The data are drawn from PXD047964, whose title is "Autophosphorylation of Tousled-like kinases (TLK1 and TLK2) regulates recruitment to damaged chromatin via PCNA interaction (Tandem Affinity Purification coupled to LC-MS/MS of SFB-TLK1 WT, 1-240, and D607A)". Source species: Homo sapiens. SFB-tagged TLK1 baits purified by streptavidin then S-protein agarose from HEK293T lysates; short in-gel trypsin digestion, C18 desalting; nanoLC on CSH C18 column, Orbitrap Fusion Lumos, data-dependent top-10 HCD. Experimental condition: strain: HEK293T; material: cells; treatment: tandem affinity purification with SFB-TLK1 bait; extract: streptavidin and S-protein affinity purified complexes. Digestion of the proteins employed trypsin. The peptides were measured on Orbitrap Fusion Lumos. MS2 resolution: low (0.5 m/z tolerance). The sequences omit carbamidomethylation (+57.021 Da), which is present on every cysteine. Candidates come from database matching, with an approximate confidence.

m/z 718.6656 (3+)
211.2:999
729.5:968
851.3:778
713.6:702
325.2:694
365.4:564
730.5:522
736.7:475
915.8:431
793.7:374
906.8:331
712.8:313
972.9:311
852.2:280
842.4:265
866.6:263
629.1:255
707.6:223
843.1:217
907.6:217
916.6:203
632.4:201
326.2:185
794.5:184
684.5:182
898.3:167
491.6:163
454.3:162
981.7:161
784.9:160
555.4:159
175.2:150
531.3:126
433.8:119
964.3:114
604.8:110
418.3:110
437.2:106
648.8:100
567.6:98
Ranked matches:
1. IN[Ammonia-loss]NEDNSQFKDHPTLNER (low)
2. INNEDN[Ammonia-loss]SQFKDHPTLNER (very low)
3. INNEDNSQ[Ammonia-loss]FKDHPTLNER (very low)
4. INN[Ammonia-loss]EDNSQFKDHPTLNER (very low)
What each peak is, taking the likeliest candidate: y1 175.2, y3 418.3, y4 531.3, y5 632.4, y6 729.5, y6 2+ 365.4, y7 866.6, y7 2+ 433.8, y9 2+ 555.4, y10 2+ 629.1, y12 2+ 736.7, y13 2+ 793.7, y14 2+ 851.3, y14 3+ 567.6, y15 2+ 915.8, y16 2+ 972.9, y16 3+ 648.8, b2 211.2, b3 325.2, b4 454.3, b8 898.3, b12 2+ 713.6, b4-NH3 437.2, y12 3+ or y8 2+ 491.6, y8 or b17-H2O 2+ 981.7, p-H2O 3+ 712.8, y6 isotope 730.5